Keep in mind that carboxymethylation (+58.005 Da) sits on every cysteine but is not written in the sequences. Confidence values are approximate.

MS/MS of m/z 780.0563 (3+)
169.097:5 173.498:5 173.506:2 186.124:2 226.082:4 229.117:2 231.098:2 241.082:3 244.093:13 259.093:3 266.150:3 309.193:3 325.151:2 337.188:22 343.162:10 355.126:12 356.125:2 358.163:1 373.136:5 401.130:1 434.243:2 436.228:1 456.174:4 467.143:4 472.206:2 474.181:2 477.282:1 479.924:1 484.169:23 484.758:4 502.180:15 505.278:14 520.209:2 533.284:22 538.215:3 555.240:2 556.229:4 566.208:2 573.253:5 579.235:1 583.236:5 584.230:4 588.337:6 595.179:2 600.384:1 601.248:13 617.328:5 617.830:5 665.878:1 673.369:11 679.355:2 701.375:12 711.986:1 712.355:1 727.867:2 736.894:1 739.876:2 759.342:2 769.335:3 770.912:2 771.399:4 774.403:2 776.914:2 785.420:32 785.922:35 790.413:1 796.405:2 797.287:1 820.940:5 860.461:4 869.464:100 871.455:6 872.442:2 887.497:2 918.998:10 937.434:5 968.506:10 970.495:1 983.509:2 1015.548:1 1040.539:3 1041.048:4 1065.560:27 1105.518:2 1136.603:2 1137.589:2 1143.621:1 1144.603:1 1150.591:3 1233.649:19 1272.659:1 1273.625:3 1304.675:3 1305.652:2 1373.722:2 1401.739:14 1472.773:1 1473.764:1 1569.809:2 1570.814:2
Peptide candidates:
1. EENEVPAPAPAPAPPPGEPSKEK	0.99
Chemical formula: C103H160N26O36 | Calculated mass: 2337.1489 Da | Error: -0.8 ppm | Share of listed intensity explained: 82% | Bonds covered: 16 of 22 | Precursor neutral mass: 2337.147 Da
Identified fragments: 169.097 PA internal, 226.082 EN-H2O internal, 229.117 EV internal, 231.098 a2, 241.082 b2-H2O, 244.093 EN internal, 259.093 b2, 266.150 PAP internal, 325.151 NEV-H2O internal, 337.188 PAPA internal, 343.162 NEV internal, 355.126 b3-H2O, 373.136 b3, 434.243 PAPAP internal, 436.228 y8++, 472.206 ENEV internal, 474.181 a4, 484.169 b4-H2O, 484.758 y9++, 502.180 b4, 505.278 PAPAPA internal, 533.284 y10++, 573.253 a5, 583.236 b5-H2O, 588.337 y5, 601.248 b5, 617.328 y12++, 617.830 y12++ M+1, 701.375 y14++, 736.894 y15++, 769.335 b7, 774.403 y7, 785.420 y16++, 785.922 y16++ M+1, 820.940 y17++, 860.461 y18-H2O++, 869.464 y18++, 871.455 y8, 918.998 y19++, 937.434 b9, 968.506 y9, 1040.539 y21++, 1041.048 y21++ M+1, 1065.560 y10, 1105.518 b11, 1136.603 y11, 1233.649 y12, 1304.675 y13, 1401.739 y14, 1472.773 y15, 1473.764 y15 M+1

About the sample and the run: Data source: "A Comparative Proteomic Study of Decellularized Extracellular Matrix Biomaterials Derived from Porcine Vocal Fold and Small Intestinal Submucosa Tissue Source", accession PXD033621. Sample origin: Sus scrofa. The sample: material: vocal fold; treatment: native (not decellularized). Digestion enzyme: trypsin. Note that the instrument was Orbitrap Fusion.